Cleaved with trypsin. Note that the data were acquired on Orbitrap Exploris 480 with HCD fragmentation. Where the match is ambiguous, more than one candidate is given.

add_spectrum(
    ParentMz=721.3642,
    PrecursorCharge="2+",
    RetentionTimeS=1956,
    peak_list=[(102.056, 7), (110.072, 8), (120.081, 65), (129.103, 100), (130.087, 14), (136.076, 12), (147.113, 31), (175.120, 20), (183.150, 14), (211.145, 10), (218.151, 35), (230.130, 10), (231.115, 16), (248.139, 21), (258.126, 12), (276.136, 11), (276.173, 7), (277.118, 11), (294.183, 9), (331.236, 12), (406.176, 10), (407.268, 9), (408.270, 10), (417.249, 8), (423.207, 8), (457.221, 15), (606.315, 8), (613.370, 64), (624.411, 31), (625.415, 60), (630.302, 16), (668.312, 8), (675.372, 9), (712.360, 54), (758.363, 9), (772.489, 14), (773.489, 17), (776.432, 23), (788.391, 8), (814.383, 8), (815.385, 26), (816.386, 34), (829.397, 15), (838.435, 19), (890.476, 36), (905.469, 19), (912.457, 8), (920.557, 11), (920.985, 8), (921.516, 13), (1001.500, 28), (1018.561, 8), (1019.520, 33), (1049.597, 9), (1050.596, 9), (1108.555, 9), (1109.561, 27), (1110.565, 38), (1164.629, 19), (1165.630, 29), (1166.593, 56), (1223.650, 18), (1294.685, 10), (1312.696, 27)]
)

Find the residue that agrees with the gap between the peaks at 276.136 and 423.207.
A gap of 147.071 fits phenylalanine (F), residue mass 147.068.

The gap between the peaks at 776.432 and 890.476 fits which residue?
With a residue mass of 114.043, asparagine (N) matches the gap of 114.044.

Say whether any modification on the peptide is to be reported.
Nope.

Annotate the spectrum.
| m/z | ion |
|---|---|
| 102.056 | immonium E |
| 120.081 | immonium F |
| 136.076 | immonium Y |
| 175.120 | y1 |
| 248.139 | a2 |
| 258.126 | b2-H2O |
| 276.136 | b2 |
| 406.176 | b3-NH3 |
| 417.249 | y3 |
| 423.207 | b3 |
| 613.370 | y5 |
| 712.360 | prec-H2O^2 |
| 776.432 | y6 |
| 890.476 | y7 |
| 1001.500 | y8-H2O |
| 1019.520 | y8 |
| 1166.593 | y9 |

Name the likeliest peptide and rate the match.
QFFENYPVLER (confident)

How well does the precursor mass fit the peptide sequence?
theoretical_mz=721.3592; error=+7.0 ppm.

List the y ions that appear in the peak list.
y1, y3, y5, y6, y7, y8 and y9.